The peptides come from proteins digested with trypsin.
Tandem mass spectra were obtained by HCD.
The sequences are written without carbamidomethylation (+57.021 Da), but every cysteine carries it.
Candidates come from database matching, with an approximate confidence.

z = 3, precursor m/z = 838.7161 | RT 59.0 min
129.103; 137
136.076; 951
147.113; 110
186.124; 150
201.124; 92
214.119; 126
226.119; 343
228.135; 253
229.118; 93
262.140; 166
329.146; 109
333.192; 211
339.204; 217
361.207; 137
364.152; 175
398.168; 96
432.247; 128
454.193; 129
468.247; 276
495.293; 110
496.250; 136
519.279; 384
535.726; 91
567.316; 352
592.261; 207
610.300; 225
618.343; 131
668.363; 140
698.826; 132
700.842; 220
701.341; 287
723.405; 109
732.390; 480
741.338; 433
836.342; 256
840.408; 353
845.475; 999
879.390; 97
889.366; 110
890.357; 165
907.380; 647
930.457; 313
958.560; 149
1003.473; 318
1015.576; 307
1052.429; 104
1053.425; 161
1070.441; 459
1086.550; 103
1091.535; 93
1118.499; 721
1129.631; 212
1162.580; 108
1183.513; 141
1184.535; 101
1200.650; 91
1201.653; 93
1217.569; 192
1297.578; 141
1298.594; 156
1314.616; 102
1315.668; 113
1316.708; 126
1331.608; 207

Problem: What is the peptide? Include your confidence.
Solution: YPTDTGSNAYLNVDYVMNYWK
Posterior probability: 98%

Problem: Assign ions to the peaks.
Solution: y1 (147.11) | y2 (333.19) | y4 (610.30) | y5 (741.34) | y6 (840.41) | y7 (1003.47) | y8 (1118.50) | y9 (1217.57) | y10 (1331.61) | b8 (836.34) | b9 (907.38) | b10 (1070.44) | b12 (1297.58) | y1-H2O (129.10) | b9-H2O (889.37) | b9-NH3 (890.36) | b10-H2O (1052.43) | b10-NH3 (1053.43) | a9 (879.39) | int NV-CO (186.12) | int NV (214.12) | int LN (228.14) | int NVD (329.15) | Y immonium (136.08)

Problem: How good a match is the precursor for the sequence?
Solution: Theory gives m/z 838.7143; the error is then +2.2 ppm.

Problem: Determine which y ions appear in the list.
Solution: y1, y2, y4, y5, y6, y7, y8, y9 and y10.